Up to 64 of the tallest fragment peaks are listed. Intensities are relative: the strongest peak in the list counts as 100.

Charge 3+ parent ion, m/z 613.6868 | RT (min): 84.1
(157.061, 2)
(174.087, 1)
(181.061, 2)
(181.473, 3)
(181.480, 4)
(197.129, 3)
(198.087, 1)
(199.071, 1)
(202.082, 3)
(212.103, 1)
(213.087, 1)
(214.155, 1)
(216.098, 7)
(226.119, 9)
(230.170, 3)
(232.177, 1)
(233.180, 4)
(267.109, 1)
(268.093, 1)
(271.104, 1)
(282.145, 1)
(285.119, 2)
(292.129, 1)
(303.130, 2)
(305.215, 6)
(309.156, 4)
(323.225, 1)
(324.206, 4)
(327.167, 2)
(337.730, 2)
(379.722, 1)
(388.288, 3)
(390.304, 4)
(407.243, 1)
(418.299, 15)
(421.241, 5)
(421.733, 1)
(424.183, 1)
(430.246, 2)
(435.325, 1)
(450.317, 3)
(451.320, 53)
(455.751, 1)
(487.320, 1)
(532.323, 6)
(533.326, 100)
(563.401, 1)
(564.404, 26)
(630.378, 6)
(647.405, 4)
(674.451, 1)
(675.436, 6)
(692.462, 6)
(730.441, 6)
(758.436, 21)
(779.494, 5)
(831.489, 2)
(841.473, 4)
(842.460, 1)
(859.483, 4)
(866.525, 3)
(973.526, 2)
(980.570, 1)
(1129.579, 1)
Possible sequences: {"[+304.2071]-LDPQTNSSQIK[+304.2071]": "very strong"}
PTMs: a TMTpro tag on the N-terminus and a TMTpro tag on K11
Chemical formula: C67[13C]14H137N17[15N]4O26
Calculated mass: 1838.0395 Da
Precursor mass error: -0.5 ppm
Explained intensity: 81%
Backbone bonds with an ion: 10 of 10
Precursor neutral mass: 1838.039 Da
Explained peaks: [(174.087, "int(NS-CO)"), (198.087, "int(TN-H2O)"), (202.082, "int(NS)"), (213.087, "int(DP)"), (216.098, "int(TN)"), (226.119, "int(PQ)"), (285.119, "int(TNS-H2O)"), (303.130, "int(TNS)"), (305.215, "intact tag"), (309.156, "int(PQT-H2O)"), (327.167, "int(PQT)"), (390.304, "a1+"), (418.299, "b1+"), (451.320, "y1+"), (533.326, "b2+"), (564.404, "y2+"), (630.378, "b3+"), (674.451, "y3-H2O+"), (675.436, "y3-NH3+"), (692.462, "y3+"), (730.441, "a4+"), (758.436, "b4+"), (779.494, "y4+"), (831.489, "a5+"), (841.473, "b5-H2O+"), (842.460, "b5-NH3+"), (859.483, "b5+"), (866.525, "y5+"), (973.526, "b6+"), (980.570, "y6+"), (1129.579, "b8-H2O+")]

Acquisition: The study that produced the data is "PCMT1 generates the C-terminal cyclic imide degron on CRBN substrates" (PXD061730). Species in the dataset: Homo sapiens and Mus musculus. The sample: run type: fraction series; material: hippocampus; tmt channels: wild type and Crbn knockout mice (4 each); fraction: 7. enzyme=trypsin. Measured on Orbitrap Eclipse (HCD).